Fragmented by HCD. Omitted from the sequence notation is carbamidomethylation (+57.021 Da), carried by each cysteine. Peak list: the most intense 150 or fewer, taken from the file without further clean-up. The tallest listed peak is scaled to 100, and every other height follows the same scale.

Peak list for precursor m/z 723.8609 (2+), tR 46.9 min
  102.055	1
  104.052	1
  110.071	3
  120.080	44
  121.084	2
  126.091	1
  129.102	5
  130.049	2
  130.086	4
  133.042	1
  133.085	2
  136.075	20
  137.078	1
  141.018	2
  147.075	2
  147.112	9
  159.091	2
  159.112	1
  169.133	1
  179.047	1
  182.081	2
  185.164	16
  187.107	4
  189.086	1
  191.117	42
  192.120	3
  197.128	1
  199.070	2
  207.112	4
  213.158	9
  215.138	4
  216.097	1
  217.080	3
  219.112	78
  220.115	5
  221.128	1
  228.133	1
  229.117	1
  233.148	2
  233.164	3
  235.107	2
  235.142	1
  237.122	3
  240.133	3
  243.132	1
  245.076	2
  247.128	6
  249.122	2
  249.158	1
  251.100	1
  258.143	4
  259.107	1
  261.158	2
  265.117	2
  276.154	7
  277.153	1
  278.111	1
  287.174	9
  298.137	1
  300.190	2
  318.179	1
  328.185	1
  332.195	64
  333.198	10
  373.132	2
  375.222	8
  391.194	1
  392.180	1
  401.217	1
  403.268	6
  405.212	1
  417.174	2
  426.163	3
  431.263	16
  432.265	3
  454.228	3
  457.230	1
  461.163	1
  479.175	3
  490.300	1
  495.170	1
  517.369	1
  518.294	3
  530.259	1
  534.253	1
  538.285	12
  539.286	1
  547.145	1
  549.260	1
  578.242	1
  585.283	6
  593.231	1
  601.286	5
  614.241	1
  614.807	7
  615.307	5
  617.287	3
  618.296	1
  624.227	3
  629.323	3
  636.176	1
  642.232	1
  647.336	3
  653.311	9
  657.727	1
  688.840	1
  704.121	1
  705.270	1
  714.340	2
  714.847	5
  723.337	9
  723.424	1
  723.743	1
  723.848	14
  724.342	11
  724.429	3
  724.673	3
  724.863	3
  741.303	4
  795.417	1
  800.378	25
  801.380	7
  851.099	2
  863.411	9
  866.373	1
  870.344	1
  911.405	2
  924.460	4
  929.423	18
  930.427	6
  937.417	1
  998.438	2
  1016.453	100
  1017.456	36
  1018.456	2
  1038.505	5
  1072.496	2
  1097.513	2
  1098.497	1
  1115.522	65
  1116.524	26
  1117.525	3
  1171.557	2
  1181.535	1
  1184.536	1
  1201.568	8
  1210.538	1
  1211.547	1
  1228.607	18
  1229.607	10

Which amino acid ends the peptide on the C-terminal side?
Lysine [K].

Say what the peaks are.
102.055 imm. E
120.080 imm. F
121.084 imm. F iso1
129.102 y(1)-H2O
130.086 y(1)-NH3
136.075 imm. Y
137.078 imm. Y iso1
147.112 y(1)
159.112 internal-VS-CO
185.164 internal-IV-CO
187.107 internal-VS
189.086 internal-SE-CO
191.117 a(2)
192.120 a(2) iso1
199.070 internal-SE-H2O
213.158 internal-IV
217.080 internal-SE
219.112 b(2)
220.115 b(2) iso1
229.117 internal-VE
233.164 internal-FI-CO
258.143 y(2)-H2O
261.158 internal-FI
276.154 y(2)
300.190 internal-IVS
332.195 b(3)
333.198 b(3) iso1
375.222 y(3)
392.180 y(6)-NH3++
403.268 a(4)
426.163 internal-FDY
431.263 b(4)
432.265 b(4) iso1
479.175 internal-SEFD
490.300 a(5)
518.294 b(5)
538.285 y(4)
539.286 y(4) iso1
549.260 y(9)-H2O++
614.807 y(10)++
615.307 y(10)++ iso1
629.323 b(6)-H2O
647.336 b(6)
653.311 y(5)
714.847 precursor-H2O++
800.378 y(6)
801.380 y(6) iso1
911.405 y(7)-H2O
929.423 y(7)
930.427 y(7) iso1
998.438 y(8)-H2O
1016.453 y(8)
1017.456 y(8) iso1
1018.456 y(8) iso2
1072.496 b(9)
1097.513 y(9)-H2O
1098.497 y(9)-NH3
1115.522 y(9)
1116.524 y(9) iso1
1117.525 y(9) iso2
1171.557 b(10)
1228.607 y(10)
1229.607 y(10) iso1

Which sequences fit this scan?
AFIVSEFDYVEK
Match probability: 99%
Runners-up: none close

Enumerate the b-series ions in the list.
b2, b3, b4, b5, b6, b9 and b10.

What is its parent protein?
Aminopeptidase N (ANPEP, P15144), residues 281 to 292.